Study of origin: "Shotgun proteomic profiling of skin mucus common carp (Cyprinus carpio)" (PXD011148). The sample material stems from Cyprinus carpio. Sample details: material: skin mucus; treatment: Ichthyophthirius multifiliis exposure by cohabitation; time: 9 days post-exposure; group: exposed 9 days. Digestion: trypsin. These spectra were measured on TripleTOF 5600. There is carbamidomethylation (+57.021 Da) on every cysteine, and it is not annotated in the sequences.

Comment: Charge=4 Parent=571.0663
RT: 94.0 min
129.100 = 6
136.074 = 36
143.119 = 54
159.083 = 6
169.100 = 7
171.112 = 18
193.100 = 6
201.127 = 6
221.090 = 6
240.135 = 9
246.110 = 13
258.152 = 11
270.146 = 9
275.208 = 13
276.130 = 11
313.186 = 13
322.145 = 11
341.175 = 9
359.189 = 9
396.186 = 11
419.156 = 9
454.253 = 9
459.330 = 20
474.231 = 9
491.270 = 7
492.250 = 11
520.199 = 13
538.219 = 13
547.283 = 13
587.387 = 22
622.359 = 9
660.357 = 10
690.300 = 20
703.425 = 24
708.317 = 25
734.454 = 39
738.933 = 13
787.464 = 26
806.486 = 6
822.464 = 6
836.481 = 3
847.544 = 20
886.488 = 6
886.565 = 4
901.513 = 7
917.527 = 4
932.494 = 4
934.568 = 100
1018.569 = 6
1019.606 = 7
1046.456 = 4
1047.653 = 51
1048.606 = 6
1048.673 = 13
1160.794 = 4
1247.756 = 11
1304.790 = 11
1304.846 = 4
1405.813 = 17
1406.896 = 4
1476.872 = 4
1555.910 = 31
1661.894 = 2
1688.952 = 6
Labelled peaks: y2+ at 275.208, y4+ at 459.330, y5+ at 587.387, y6+ at 734.454, y7+ at 847.544, y8+ at 934.568, y9+ at 1047.653, y11+ at 1247.756, y12+ at 1304.790, y13+ at 1405.813, y13++ at 703.425, y14+ at 1476.872, y14++ at 738.933, y15++ at 787.464, y16+ at 1688.952, b2+ at 171.112, b5+ at 492.250, b7+ at 708.317, y1-H2O+ at 129.100, y15-H2O+ at 1555.910, y16-NH3++ at 836.481, y17-H2O++ at 886.488, b5-H2O+ at 474.231, b7-H2O+ at 690.300, a2+ at 143.119, GY internal at 221.090, TGS internal at 246.110, PAT internal at 270.146, QAL internal at 313.186, TGSI internal at 359.189, Y immonium at 136.074
Sequence: AVTGYTDPATGSIISLFQALKK
ID confidence: 0.99
Calculated monoisotopic mass: 2280.2365 Da; Precursor mass error: -0.2 ppm; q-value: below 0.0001